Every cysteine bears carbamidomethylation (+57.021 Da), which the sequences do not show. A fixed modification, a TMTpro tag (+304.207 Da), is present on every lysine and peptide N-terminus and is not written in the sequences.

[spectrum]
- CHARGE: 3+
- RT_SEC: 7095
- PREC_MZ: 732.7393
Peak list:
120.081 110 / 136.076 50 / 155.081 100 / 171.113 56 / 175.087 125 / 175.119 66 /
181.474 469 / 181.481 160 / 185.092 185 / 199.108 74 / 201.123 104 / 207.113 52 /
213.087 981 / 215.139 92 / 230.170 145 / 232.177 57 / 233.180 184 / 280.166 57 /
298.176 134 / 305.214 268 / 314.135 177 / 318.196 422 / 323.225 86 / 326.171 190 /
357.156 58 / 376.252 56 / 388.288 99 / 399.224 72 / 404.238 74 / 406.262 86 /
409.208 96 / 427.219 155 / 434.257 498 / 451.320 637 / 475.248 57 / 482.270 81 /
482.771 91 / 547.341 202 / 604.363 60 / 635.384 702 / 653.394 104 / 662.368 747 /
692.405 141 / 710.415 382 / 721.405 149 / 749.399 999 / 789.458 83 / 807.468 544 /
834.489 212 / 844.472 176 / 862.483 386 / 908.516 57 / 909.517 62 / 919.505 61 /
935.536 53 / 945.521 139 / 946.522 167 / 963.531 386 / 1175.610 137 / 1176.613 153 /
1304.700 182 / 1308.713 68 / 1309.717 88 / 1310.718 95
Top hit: ELDSITPDITPGW[Oxidation]K
Est. probability: 0.90
Close rivals: none in contention
Modifications: oxidation on W13 | Molecular formula: C87[13C]14H160N18[15N]4O31 | Explained intensity: 74% | Bonds covered: 12 of 13 | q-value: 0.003 | Protein: MICOS complex subunit Mic60 (Immt, Q8CAQ8) | Taxon: Mus musculus | Measured neutral mass: 2195.196 Da | Stretches of unproven order: P7-D8
Fragment matches:
- 451.320: y1
- 653.394: y2
- 710.415: y3
- 807.468: y4
- 404.238: y4++
- 908.516: y5
- 434.257: b1
- 547.341: b2
- 662.368: b3
- 749.399: b4
- 862.483: b5
- 963.531: b6
- 1175.610: b8
- 635.384: y2-H2O
- 692.405: y3-H2O
- 789.458: y4-H2O
- 844.472: b5-H2O
- 945.521: b6-H2O
- 406.262: a1
- 721.405: a4
- 834.489: a5
- 935.536: a6
- 155.081: PG internal
- 171.113: TP-CO internal
- 185.092: PD-CO internal
- 199.108: TP internal
- 201.123: SI internal
- 213.087: PD internal
- 215.139: IT internal
- 314.135: TPD internal
- 326.171: PDI internal
- 357.156: PGW[Oxidation] internal
- 399.224: SITP internal
- 427.219: ITPD internal
- 305.214: intact tag
- 909.517: y5 isotope
- 1176.613: b8 isotope

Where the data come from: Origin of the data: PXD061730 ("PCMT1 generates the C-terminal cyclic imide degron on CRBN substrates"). Organisms in this study: Homo sapiens and Mus musculus. Experimental condition: run type: fraction series; material: hippocampus; tmt channels: wild type and Crbn knockout mice (4 each); fraction: 7. The digest was prepared with trypsin. These are HCD spectra acquired on Orbitrap Eclipse.